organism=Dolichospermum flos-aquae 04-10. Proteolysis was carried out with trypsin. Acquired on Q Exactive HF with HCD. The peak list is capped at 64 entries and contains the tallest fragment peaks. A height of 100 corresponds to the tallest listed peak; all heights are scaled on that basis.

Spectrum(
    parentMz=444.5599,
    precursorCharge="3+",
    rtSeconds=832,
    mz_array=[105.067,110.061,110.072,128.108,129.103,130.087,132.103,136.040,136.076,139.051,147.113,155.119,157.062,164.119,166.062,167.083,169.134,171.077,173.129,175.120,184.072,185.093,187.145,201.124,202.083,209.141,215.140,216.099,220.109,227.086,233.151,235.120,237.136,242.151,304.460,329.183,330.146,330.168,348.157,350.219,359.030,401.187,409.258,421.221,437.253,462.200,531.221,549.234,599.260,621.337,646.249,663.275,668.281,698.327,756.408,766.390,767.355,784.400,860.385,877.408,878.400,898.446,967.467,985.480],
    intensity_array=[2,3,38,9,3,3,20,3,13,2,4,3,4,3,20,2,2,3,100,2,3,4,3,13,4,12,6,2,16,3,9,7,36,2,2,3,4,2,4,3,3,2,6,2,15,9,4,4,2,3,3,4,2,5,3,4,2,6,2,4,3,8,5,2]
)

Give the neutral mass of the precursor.
1330.658 Da = 3 × (m/z − 1.00728).

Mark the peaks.
H immonium (110.072); y1 (132.103); Y immonium (136.076); int(PS-H2O) (167.083); a2 (173.129); int(NS-H2O) (184.072); int(PS) (185.093); b2 (201.124); int(NS) (202.083); int(VH-CO) (209.141); y2-H2O (215.140); int(NT) (216.099); y2 (233.151); int(HP) (235.120); int(VH) (237.136); y3-H2O (329.183); int(PSY-H2O) (330.146); y3-NH3 (330.168); int(PSY) (348.157); int(IVH) (350.219); a4 (409.258); int(VHPS) (421.221); b4 (437.253); int(PSYN) (462.200); int(PSYNS) (549.234); b6 (621.337); int(PSYNSN) (663.275); a7 (756.408); b7-H2O (766.390); b7 (784.400); y8-H2O (877.408); y8-NH3 (878.400); b8 (898.446); b9-H2O (967.467); b9 (985.480)

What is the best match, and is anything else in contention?
1. SIVHPSYNSNTL 99%